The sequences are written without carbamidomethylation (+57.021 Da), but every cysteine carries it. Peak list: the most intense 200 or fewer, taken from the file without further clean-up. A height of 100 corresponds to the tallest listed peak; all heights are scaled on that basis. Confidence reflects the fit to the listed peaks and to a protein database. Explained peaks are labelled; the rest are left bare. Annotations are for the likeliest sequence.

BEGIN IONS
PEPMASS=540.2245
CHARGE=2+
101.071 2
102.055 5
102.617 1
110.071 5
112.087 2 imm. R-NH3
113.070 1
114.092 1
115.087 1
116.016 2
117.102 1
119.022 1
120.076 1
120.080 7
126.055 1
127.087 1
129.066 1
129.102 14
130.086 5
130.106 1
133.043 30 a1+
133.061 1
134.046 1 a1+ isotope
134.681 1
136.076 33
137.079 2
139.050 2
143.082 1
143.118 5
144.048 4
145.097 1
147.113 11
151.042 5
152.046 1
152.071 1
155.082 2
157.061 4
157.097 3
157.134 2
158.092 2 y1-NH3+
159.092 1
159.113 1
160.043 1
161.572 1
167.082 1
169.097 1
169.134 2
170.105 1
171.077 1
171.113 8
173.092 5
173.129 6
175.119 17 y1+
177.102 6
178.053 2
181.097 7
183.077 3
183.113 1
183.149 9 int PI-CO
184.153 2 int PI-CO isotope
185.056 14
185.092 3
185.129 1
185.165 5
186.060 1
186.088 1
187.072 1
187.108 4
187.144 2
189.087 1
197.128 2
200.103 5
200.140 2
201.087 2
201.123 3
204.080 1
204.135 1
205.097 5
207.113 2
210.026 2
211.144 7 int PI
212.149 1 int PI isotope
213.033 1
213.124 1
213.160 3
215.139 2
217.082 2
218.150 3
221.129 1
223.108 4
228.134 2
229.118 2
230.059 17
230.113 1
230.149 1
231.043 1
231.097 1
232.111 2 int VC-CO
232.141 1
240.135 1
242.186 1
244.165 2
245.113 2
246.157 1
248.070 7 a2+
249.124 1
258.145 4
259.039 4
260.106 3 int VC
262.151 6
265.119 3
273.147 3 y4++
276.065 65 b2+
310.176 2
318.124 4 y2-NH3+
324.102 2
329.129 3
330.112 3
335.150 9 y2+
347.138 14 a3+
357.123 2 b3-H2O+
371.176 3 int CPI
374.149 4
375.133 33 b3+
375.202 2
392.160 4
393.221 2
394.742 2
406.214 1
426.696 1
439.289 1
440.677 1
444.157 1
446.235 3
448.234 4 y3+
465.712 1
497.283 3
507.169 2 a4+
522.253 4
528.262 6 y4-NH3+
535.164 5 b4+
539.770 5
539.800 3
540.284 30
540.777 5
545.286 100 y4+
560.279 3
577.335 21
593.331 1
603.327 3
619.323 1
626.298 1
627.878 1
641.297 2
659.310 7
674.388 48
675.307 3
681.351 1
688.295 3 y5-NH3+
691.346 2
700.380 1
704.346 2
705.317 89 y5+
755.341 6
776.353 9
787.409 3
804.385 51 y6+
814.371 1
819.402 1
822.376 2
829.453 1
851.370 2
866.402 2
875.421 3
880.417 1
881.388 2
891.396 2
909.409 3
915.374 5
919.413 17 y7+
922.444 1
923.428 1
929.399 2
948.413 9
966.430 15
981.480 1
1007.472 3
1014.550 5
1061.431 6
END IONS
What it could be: {"CDVCPICR": 0.99}
Formula: C41H70N14O14S3
Calculated monoisotopic mass: 1078.4358 Da
Precursor mass error: -1.3 ppm
Cleavages seen: 7 of 7
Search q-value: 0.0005
Observed mass: 1078.434 Da

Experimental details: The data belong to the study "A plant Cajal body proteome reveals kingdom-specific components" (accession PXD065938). Origin (species): Nicotiana benthamiana. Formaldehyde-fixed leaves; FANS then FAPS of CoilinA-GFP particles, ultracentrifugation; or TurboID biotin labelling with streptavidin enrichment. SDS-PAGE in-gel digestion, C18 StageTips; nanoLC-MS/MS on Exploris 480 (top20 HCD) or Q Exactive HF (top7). The protease used was trypsin. These are deconvoluted peaks, so an ion of higher charge, the precursor included, can appear at its 1+ m/z.